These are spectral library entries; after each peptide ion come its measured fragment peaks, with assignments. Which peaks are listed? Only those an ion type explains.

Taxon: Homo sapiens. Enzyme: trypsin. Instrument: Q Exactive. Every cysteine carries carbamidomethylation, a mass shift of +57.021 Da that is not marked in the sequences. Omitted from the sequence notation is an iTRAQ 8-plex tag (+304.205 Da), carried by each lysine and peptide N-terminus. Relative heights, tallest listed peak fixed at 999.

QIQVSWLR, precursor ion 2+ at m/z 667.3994
112.087	95	imm R-NH3
158.093	170	y1-NH3
159.092	404	imm W
175.119	999	y1
242.150	144	internal IQ
271.177	196	y2-NH3
274.119	111	internal SW
288.203	86	y2
300.172	76	internal WL
405.272	136	a1
433.268	950	b1
457.257	86	y3-NH3
474.282	88	y3
546.354	237	b2
561.313	273	y4
658.883	115	parent-NH3^2
660.385	209	y5
674.412	283	b3
771.421	86	y6-NH3
773.482	135	b4
788.442	383	y6
842.503	118	b5-H2O
860.509	150	b5
901.526	544	y7
Assignment confidence: 99%

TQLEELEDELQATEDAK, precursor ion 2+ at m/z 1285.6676
305.210	453	intact tag
406.258	491	b1
451.315	819	y1
516.308	261	b2-H2O
522.353	999	y2
534.318	721	b2
619.404	179	a3
637.378	186	y3
647.399	603	b3
766.421	81	y4
776.442	524	b4
867.469	199	y5
905.484	589	b5
938.503	195	y6
1018.562	353	b6
1147.601	184	b7
1262.643	297	b8
1391.688	183	b9
Assignment confidence: 99%

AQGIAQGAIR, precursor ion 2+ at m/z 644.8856
158.093	183	y1-NH3
175.119	781	y1
376.246	638	b1
504.306	113	b2
561.325	184	b3
615.360	173	y6
636.367	107	parent-NH3^2
785.463	273	y8
856.466	126	b6-NH3
913.524	299	y9
984.561	999	b8-NH3
Assignment confidence: 99%

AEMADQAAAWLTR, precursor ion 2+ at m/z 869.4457
158.092	146	y1-NH3
159.092	459	imm W
175.119	548	y1
244.093	74	internal DQ
258.123	75	internal AW
259.140	134	y2-NH3
276.167	125	y2
348.251	119	a1
372.226	93	y3-NH3
376.246	999	b1
389.249	153	y3
477.292	180	a2
505.287	634	b2
575.328	154	y4
608.333	74	a3
636.328	323	b3
646.365	179	y5
707.366	159	b4
717.403	135	y6
788.442	130	y7
822.391	329	b5
898.488	76	y8-H2O
899.479	175	y8-NH3
916.500	912	y8
950.450	113	b6
1021.495	126	b7
1031.529	169	y9
1092.526	114	b8
1102.565	251	y10
1163.557	183	b9
1233.602	297	y11
1362.647	291	y12
Assignment confidence: 99%